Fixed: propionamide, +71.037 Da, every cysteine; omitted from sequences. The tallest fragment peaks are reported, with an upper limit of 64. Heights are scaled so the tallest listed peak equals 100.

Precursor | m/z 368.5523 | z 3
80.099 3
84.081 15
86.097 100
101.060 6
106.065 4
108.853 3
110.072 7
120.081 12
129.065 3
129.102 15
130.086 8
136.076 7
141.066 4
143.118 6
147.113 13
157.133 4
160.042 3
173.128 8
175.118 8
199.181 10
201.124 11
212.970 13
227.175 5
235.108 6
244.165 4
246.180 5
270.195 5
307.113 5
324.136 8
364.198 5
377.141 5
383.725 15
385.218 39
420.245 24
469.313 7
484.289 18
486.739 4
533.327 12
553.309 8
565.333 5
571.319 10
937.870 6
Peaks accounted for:
* 84.081 = imm. K-NH3
* 86.097 = imm. L/I
* 129.102 = y1-H2O
* 130.086 = y1-NH3
* 147.113 = y1
* 173.128 = int. SL-CO
* 201.124 = int. SL
* 246.180 = y2
* 270.195 = b2
* 385.218 = b3
* 420.245 = y4
* 484.289 = b4
* 533.327 = y5
* 553.309 = b5-H2O
* 571.319 = b5
Proposed peptide: RIDVSLSSVK (confidence 99%)
Modified residues: none; Formula: C47H86N14O16; Precursor error: +0.4 ppm; Intensity explained: 63%; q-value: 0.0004; Precursor neutral mass: 1102.635 Da

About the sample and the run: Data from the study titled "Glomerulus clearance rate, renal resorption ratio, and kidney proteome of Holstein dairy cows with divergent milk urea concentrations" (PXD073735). Sample from Bos taurus. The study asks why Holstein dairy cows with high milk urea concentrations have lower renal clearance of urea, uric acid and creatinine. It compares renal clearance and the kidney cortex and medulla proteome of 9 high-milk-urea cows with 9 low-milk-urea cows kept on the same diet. The sample: strain: German Holstein; material: kidney cortex and medulla; medium: total mixed ration, 15% crude protein. enzyme=trypsin. The instrument was Q Exactive HF.